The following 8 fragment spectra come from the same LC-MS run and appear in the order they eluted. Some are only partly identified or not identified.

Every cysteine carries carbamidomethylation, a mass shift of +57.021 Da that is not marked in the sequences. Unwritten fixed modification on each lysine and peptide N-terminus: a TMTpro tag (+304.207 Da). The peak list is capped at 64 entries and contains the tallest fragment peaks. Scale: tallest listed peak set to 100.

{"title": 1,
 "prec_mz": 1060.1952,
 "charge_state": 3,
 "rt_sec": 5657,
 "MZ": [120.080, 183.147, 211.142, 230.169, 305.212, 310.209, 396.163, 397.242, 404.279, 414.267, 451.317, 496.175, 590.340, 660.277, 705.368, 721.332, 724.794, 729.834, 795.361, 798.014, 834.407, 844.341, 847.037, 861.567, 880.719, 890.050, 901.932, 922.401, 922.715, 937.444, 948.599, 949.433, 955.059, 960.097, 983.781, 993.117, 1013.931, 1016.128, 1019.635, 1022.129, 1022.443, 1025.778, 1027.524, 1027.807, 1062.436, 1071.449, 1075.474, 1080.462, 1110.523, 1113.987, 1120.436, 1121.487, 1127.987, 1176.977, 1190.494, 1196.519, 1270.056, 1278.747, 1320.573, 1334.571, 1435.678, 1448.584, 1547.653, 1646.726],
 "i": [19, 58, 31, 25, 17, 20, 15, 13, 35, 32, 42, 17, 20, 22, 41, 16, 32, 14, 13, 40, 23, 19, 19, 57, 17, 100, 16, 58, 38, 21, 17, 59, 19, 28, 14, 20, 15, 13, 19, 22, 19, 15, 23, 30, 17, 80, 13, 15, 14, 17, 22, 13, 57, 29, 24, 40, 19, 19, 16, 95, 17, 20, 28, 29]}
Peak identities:
mz,ion
861.567,y5
451.317,y1
937.444,b7-98
1019.635,y7
844.341,b13^2
1278.747,y10
948.599,y6
305.212,whole tag
729.834,b12-98^2
795.361,b13-98^2
Assignment: SSS(+79.97)SSSQPEHSAMLVSTAASPSLIK via the M+1 peak, probability 0.25; SS(+79.97)SSSSQPEHSAMLVSTAASPSLIK via the M+1 peak, probability 0.20; SSSS(+79.97)SSQPEHSAMLVSTAASPSLIK via the M+1 peak, probability 0.15; SSSSS(+79.97)SQPEHSAMLVSTAASPSLIK via the M+1 peak, probability 0.15; another sequence or form, probability 0.25
Measured neutral mass: 3177.564 Da (M+1 peak)

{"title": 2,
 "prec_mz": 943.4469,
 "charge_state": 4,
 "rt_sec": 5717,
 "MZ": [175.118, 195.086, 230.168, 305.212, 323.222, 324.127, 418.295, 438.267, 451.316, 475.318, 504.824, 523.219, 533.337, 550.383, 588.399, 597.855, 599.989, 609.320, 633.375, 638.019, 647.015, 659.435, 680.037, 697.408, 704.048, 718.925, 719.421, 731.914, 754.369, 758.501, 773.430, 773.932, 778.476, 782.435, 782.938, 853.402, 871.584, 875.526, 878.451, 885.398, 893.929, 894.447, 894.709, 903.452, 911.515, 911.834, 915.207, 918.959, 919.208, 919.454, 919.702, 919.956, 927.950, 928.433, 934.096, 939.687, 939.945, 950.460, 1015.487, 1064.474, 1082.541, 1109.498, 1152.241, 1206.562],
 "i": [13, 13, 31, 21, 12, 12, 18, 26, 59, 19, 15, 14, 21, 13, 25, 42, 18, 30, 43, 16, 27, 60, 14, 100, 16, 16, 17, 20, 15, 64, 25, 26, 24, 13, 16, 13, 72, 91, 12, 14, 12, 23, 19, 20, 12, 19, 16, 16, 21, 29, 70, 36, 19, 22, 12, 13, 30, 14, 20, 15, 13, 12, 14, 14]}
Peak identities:
mz,ion
697.408,b11^2
875.526,y5
871.584,b6
758.501,b5
659.435,b4
451.316,y1
633.375,b10^2
597.855,b9^2
438.267,y5^2
588.399,b3
778.476,y4
533.337,b8^2
305.212,whole tag
475.318,b2
418.295,b1
504.824,b7^2
754.369,y10^2
885.398,y12^2
195.086,internal HG
550.383,y2
853.402,y12-64^2
324.127,internal HGE
893.929,y13-98^2
Assignment: LGLAVIHGEAQCAEMDM(+15.99)DDGRHS(+79.97)PPMVK via the M+2 peak, probability 0.98
From protein: Phosphoribosyl pyrophosphate synthase-associated protein 1 (PRPSAP1, Q08DW2)
Measured neutral mass: 3769.758 Da (M+2 peak)

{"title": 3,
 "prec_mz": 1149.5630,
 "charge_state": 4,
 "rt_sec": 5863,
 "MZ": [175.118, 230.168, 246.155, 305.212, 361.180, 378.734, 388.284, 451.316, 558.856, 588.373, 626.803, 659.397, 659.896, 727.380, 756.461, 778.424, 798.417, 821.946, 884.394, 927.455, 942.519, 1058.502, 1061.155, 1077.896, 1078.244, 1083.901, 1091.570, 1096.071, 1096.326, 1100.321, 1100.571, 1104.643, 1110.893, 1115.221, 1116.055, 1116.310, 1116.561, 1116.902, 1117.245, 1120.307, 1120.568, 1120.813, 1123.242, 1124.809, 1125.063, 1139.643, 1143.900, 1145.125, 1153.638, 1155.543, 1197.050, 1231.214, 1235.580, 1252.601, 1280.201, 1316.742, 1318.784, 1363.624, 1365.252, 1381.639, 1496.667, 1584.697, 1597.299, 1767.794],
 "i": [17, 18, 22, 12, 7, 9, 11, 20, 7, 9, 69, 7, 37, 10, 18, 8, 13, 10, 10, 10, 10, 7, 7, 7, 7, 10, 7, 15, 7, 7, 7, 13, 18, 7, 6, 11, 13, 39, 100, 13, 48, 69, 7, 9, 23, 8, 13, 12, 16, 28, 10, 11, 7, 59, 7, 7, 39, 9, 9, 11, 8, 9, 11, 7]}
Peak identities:
mz,ion
626.803,y11^2
1252.601,y11
1318.784,b7-98
659.896,b7-98^2
1155.543,y10
1125.063,precursor-98^4 iso1
175.118,y1
1153.638,b15^2
1104.643,b15-98^2
798.417,y7
1145.125,b15-17^2
305.212,whole tag
1381.639,y12
1231.214,b18-98^2
884.394,y16^2
727.380,y6
927.455,y8
1124.809,precursor-98^4
1363.624,y12-18
1365.252,b20-98^2
1496.667,y13
1280.201,b18^2
1058.502,y9
1767.794,y16
1235.580,y11-17
Assignment: NS(+79.97)PVTKTPPRDLPTIPGVTS(+79.97)PSSDEPPMEASQSHLR via the M+1 peak, probability 0.55; NSPVTKT(+79.97)PPRDLPTIPGVTS(+79.97)PSSDEPPMEASQSHLR via the M+1 peak, probability 0.20; another sequence or form, probability 0.25
Measured neutral mass: 4594.223 Da (M+1 peak)

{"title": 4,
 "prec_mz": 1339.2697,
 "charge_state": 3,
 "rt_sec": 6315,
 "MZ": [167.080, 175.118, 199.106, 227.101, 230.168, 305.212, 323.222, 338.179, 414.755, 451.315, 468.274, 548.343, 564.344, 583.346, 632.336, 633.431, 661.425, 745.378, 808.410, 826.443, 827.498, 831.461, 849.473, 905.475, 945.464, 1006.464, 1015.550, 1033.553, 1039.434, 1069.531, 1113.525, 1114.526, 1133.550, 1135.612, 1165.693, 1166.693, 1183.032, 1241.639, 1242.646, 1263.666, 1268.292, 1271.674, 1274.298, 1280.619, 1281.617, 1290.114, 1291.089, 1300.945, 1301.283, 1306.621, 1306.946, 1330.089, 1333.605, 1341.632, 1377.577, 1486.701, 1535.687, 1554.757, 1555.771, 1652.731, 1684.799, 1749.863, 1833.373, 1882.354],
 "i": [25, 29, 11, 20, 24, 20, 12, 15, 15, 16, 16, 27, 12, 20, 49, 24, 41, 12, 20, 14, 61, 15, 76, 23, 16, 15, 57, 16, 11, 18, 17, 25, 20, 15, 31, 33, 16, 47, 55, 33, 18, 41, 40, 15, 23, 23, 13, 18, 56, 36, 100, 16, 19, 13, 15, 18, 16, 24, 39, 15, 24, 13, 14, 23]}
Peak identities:
mz,ion
1306.946,precursor-98^3 iso1
849.473,y7
827.498,b5-98
1015.550,y9-98
1242.646,y11-98 iso1
632.336,b8^2
1241.639,y11-98
661.425,b3
1555.771,y14-98 iso1
1306.621,precursor-98^3
1166.693,b8-98 iso1
1263.666,b8
1165.693,b8-98
175.118,y1
548.343,b2
633.431,a3
1554.757,y14-98
1290.114,b21-98^2
905.475,b14-98^2
305.212,whole tag
583.346,b8-98^2
1133.550,b18-98^2
227.101,internal PE
1333.605,precursor-17^3
1113.525,y9
945.464,b14-18^2
1330.089,b21-18^2
338.179,y2
831.461,y7-18
1652.731,y14
1135.612,b7
826.443,b12-98^2
564.344,y4
745.378,b10^2
199.106,internal TP
Assignment: SRIPS(+79.97)PLQPEMQ(+0.98)GTPDDEPSEPEPS(+79.97)PSTLIYR, probability 0.85; another sequence or form, probability 0.15
From protein: Protein lin-37 homolog (LIN37, Q96GY3)
Measured neutral mass: 4014.787 Da

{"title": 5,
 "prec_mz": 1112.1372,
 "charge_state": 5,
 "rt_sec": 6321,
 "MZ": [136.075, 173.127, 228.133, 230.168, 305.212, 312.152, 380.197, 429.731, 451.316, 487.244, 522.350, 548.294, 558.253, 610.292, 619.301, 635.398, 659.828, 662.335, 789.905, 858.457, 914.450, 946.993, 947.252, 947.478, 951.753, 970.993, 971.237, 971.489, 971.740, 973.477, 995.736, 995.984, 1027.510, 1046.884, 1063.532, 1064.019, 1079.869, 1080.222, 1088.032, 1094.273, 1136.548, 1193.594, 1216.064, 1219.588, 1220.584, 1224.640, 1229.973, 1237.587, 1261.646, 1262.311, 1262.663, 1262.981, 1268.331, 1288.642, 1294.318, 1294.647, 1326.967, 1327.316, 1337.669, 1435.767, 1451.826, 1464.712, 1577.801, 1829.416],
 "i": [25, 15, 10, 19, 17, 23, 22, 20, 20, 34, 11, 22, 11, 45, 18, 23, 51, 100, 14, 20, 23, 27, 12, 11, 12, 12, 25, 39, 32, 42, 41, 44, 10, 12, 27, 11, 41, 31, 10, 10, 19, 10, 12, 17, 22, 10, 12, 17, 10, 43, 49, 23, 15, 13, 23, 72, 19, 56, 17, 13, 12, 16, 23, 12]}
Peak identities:
mz,ion
662.335,b3
973.477,b6
136.075,Imm-Y
1577.801,b11
312.152,internal PVD
635.398,y3
1220.584,b8-18 iso1
548.294,b2
451.316,y1
858.457,b5
1136.548,b7
1326.967,y26^3
305.212,whole tag
1237.587,b8
1219.588,b8-18
1464.712,b10
1451.826,y8-98
Assignment: NENPVDYTVQIPPSTTYAIT(+79.97)PMKRPMEEDGEEKS(+79.97)PSK via the M+1 peak, probability 0.30; NENPVDYTVQIPPS(+79.97)TTYAITPMKRPMEEDGEEKS(+79.97)PSK via the M+1 peak, probability 0.25; NENPVDYTVQIPPST(+79.97)TYAITPMKRPMEEDGEEKS(+79.97)PSK via the M+1 peak, probability 0.10; NENPVDYTVQIPPSTT(+79.97)YAITPMKRPMEEDGEEKS(+79.97)PSK via the M+1 peak, probability 0.10; another sequence or form, probability 0.25
Measured neutral mass: 5555.650 Da (M+1 peak)

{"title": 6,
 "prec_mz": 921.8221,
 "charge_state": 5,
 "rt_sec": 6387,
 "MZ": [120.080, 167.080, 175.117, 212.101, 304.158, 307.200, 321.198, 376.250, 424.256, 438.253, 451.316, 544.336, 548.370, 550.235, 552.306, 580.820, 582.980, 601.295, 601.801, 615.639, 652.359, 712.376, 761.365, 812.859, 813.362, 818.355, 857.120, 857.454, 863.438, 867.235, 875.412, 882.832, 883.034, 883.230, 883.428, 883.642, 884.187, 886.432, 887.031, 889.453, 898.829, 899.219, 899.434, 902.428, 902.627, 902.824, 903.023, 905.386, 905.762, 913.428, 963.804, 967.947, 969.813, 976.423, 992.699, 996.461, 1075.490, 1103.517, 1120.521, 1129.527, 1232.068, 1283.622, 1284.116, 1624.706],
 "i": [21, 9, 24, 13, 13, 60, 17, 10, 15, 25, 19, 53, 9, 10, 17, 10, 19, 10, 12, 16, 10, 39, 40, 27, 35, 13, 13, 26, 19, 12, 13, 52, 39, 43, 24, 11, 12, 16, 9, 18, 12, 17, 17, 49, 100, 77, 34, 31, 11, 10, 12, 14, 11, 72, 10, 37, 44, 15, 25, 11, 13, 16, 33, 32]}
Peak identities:
mz,ion
976.423,y10
544.336,b3-98
1075.490,y11
761.365,b12-98^2
813.362,y16^2 iso1
1284.116,y25^2 iso1
1624.706,y16
905.386,y9
812.859,y16^2
438.253,b6-98^2
175.117,y1
120.080,Imm-F
552.306,b8-98^2
1283.622,y25^2
818.355,y8
304.158,y2
601.801,b8^2 iso1
550.235,internal PNSNH
580.820,b9-98^2
376.250,b1
601.295,b8^2
Assignment: AVS(+79.97)PPHLDGPPS(+79.97)PRS(+79.97)PVIGSEVFLPNSNHVASGAGEAEER, probability 0.65; AVS(+79.97)PPHLDGPPS(+79.97)PRSPVIGS(+79.97)EVFLPNSNHVASGAGEAEER, probability 0.15; another sequence or form, probability 0.20
Measured neutral mass: 4604.074 Da

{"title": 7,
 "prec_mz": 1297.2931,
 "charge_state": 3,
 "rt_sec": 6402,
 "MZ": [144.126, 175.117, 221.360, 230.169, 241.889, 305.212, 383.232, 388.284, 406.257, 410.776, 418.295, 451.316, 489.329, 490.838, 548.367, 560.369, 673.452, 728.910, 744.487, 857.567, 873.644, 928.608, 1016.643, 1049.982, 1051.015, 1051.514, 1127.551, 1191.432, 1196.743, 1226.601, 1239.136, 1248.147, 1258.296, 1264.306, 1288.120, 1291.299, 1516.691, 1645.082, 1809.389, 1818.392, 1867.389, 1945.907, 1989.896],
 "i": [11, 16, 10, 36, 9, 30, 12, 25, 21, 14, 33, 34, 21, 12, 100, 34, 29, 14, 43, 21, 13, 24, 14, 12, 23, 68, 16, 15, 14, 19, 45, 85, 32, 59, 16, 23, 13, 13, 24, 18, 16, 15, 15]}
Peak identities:
mz,ion
548.367,y2
1051.514,y12^2 iso1
744.487,b5
560.369,b3
451.316,y1
418.295,b1
305.212,whole tag
673.452,b4
928.608,b7
1051.015,y12^2
489.329,b2
857.567,b6
1196.743,y5
728.910,y7^2
490.838,y3^2
Assignment: LAALALAS(+79.97)SENSSSTPEECEEMSEKPK via the M+2 peak, probability 0.20; LAALALASS(+79.97)ENSSSTPEECEEMSEKPK via the M+2 peak, probability 0.20; LAALALAS(+79.97)SEN(+0.98)SSSTPEECEEMSEKPK via the M+1 peak, probability 0.20; LAALALASSENSSST(+79.97)PEECEEMSEKPK via the M+2 peak, probability 0.15; another sequence or form, probability 0.25
Measured neutral mass: 3888.857 Da (M+2 peak)

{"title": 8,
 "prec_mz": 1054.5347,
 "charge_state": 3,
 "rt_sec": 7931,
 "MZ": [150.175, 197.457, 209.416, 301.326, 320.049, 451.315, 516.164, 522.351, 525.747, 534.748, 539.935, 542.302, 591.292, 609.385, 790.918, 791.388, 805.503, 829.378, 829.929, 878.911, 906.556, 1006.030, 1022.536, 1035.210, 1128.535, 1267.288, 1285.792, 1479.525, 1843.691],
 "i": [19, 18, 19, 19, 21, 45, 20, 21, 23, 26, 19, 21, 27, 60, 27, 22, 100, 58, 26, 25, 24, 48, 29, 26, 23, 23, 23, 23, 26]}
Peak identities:
mz,ion
805.503,y5
609.385,y3
451.315,y1
591.292,b8^2
534.748,b7^2
906.556,y6
525.747,b7-18^2
542.302,b8-98^2
522.351,y2
Assignment: SSVSHS(+79.97)VLSEMQVIEQETPVSAK via the M+1 peak, probability 0.30; SSVS(+79.97)HSVLSEMQVIEQETPVSAK via the M+1 peak, probability 0.25; S(+79.97)SVSHSVLSEMQVIEQETPVSAK via the M+1 peak, probability 0.20; SS(+79.97)VSHSVLSEMQVIEQETPVSAK via the M+1 peak, probability 0.15; another sequence or form, probability 0.10
Measured neutral mass: 3160.582 Da (M+1 peak)

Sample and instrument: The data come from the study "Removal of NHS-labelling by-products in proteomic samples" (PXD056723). Species listed for the study: Homo sapiens and Bos taurus. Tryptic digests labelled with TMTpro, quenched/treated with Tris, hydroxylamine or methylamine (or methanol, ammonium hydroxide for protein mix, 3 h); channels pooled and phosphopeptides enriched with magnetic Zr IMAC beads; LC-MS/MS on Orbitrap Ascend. Experimental condition: strain: Expi293; material: cell line tryptic peptides; treatment: pooled quench conditions; extract: phosphopeptide enriched (Zr IMAC); pooled channels: Tris, hydroxylamine, methylamine quench. Digest: trypsin. Which instrument and fragmentation? Orbitrap Ascend and HCD.